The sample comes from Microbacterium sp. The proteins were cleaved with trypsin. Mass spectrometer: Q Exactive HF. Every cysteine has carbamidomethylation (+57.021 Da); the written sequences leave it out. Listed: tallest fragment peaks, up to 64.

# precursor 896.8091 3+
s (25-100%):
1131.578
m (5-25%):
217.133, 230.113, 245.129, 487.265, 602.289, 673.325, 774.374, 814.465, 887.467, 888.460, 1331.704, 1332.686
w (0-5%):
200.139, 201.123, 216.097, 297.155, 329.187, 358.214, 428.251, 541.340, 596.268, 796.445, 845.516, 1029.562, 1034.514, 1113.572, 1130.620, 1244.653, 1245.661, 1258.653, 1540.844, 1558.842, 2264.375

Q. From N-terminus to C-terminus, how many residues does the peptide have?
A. Residues: 26.

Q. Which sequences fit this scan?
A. AKVELSSVSQTQVSLPFITADASGPR (confidence 99%)

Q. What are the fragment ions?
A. 200.139 (b2), 201.123 (internal LS), 216.097 (internal SQ), 217.133 (internal PF-CO), 230.113 (internal QT), 245.129 (internal PF), 329.187 (y3), 358.214 (internal LPF), 428.251 (b4), 487.265 (y5), 541.340 (b5), 602.289 (y6), 673.325 (y7), 774.374 (y8), 796.445 (b8-H2O), 814.465 (b8), 887.467 (y9), 1029.562 (b10), 1034.514 (y10), 1113.572 (b11-NH3), 1130.620 (b11), 1131.578 (y11), 1244.653 (y12), 1245.661 (y12 isotope), 1258.653 (b12), 1331.704 (y13), 1540.844 (b15-NH3), 1558.842 (y15)

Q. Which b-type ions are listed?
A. b2, b4, b5, b8, b10, b11 and b12.

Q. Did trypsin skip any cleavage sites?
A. 1; cleavage was missed after K2.

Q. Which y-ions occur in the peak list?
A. y3, y5, y6, y7, y8, y9, y10, y11, y12, y13 and y15.

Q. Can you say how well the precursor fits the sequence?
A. Theoretical m/z = 896.8116, thus error = -2.8 ppm.